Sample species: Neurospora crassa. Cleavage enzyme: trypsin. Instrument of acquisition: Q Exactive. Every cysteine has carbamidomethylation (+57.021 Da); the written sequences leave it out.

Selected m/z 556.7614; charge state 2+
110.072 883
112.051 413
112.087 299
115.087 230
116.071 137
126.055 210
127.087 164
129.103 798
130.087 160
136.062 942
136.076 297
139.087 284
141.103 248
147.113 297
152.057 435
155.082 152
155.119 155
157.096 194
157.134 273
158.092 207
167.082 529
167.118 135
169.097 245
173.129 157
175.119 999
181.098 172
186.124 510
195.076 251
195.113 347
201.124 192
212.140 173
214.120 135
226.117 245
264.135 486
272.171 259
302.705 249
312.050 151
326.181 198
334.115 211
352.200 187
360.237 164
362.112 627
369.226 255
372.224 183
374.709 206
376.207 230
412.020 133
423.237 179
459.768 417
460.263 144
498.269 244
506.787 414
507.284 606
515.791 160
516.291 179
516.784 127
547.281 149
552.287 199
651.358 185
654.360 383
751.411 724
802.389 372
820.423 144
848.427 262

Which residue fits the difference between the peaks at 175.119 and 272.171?
Observed difference: 97.052. Matching residue: proline (P). Residue mass: 97.053.

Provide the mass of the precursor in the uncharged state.
1111.508 Da; that is (m/z − 1.00728) times 2.

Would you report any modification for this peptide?
Yes, it bears phosphorylation on S3.

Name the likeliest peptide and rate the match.
  PPS[Phospho]PPSTPPR (99%)

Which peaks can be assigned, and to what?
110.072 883 unassigned
112.051 413 unassigned
112.087 299 immonium R-NH3
115.087 230 unassigned
116.071 137 unassigned
126.055 210 unassigned
127.087 164 unassigned
129.103 798 unassigned
130.087 160 unassigned
136.062 942 unassigned
136.076 297 unassigned
139.087 284 unassigned
141.103 248 unassigned
147.113 297 unassigned
152.057 435 unassigned
155.082 152 unassigned
155.119 155 unassigned
157.096 194 unassigned
157.134 273 unassigned
158.092 207 y1-NH3
167.082 529 unassigned
167.118 135 a2
169.097 245 unassigned
173.129 157 unassigned
175.119 999 y1
181.098 172 unassigned
186.124 510 unassigned
195.076 251 unassigned
195.113 347 b2
201.124 192 unassigned
212.140 173 unassigned
214.120 135 unassigned
226.117 245 unassigned
264.135 486 b3-H3PO4
272.171 259 y2
302.705 249 unassigned
312.050 151 unassigned
326.181 198 unassigned
334.115 211 a3
352.200 187 y3-NH3
360.237 164 unassigned
362.112 627 b3
369.226 255 y3
372.224 183 unassigned
374.709 206 unassigned
376.207 230 y7^2
412.020 133 unassigned
423.237 179 unassigned
459.768 417 unassigned
460.263 144 unassigned
498.269 244 unassigned
506.787 414 unassigned
507.284 606 unassigned
515.791 160 unassigned
516.291 179 unassigned
516.784 127 unassigned
547.281 149 unassigned
552.287 199 unassigned
651.358 185 unassigned
654.360 383 y6
751.411 724 y7
802.389 372 unassigned
820.423 144 y8-H3PO4
848.427 262 unassigned

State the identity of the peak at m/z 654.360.
The ion y6 accounts for m/z 654.360: the last 6 residues (PSTPPR), charge 1+.

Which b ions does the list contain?
b2 and b3.

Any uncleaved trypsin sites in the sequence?
It has none.